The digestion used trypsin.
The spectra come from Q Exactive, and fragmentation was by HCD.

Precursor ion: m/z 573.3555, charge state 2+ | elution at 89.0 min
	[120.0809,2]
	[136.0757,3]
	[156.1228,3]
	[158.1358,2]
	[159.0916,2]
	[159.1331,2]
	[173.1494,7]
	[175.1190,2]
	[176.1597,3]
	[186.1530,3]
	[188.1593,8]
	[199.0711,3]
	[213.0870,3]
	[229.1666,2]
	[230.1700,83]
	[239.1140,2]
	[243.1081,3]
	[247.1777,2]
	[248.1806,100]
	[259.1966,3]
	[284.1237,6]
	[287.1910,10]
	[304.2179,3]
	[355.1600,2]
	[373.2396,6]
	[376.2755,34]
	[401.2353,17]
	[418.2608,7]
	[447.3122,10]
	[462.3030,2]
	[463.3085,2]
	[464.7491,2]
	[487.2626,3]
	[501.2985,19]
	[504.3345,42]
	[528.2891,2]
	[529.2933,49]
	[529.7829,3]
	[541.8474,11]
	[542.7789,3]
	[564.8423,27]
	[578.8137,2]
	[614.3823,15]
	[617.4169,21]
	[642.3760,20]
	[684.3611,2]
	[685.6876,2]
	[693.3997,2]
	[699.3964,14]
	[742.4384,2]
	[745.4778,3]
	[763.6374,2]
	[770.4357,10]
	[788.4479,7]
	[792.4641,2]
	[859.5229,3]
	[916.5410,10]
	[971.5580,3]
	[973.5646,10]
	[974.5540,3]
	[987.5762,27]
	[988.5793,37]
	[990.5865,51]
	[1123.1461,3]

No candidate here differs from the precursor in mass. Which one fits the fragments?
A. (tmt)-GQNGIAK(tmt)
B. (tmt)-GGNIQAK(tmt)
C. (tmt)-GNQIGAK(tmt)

C: (tmt)-GNQIGAK(tmt). Count the b and y ions that match: 8 for A, 6 for B and 13 for C.

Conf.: near certain
Peak labels:
cleaved tag 230.1700
a1 259.1966
b1 287.1910
y5²⁺ 373.2396
y1 376.2755
b2 401.2353
y2 447.3122
a3 501.2985
y3 504.3345
b3 529.2933
parent-NH3²⁺ 564.8423
a4 614.3823
y4 617.4169
b4 642.3760
b5 699.3964
a6 742.4384
y5 745.4778
b6 770.4357
y6 859.5229